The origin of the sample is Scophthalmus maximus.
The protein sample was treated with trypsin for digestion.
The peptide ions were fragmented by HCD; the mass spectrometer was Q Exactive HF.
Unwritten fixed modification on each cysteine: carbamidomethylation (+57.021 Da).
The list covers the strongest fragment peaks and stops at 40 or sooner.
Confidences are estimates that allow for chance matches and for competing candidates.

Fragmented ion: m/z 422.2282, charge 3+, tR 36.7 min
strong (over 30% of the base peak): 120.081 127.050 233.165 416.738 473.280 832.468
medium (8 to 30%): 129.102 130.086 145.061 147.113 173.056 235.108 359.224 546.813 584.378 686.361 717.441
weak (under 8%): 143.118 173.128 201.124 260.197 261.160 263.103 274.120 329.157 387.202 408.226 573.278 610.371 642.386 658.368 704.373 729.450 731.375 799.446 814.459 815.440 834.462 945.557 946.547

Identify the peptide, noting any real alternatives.
  GDFIN[+0.9840]GRPFLK | 99%

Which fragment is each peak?
147.11,y1
260.20,y2
717.44,y6
359.22,y6++
832.47,y7
416.74,y7++
945.56,y8
473.28,y8++
546.81,y9++
173.06,b2
129.10,y1-H2O
130.09,y1-NH3
815.44,y7-NH3
408.23,y7-NH3++
145.06,a2
233.17,internal FI-CO
235.11,internal DF-CO
261.16,internal FI
263.10,internal DF
329.16,internal N[+0.9840]GR
120.08,Imm-F

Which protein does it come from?
Fibrillin-1 (SMAX5B_012734, A0A2U9BBN6), residues 1058 to 1068; the same sequence is also encoded elsewhere (other genes: 2).

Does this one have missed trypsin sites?
Zero.

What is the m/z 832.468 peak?
Ion y7 is the peak at m/z 832.468: the last 7 residues (NGRPFLK), charge 1+.

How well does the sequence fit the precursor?
The error is +1.3 ppm, given a calculated m/z of 422.2277.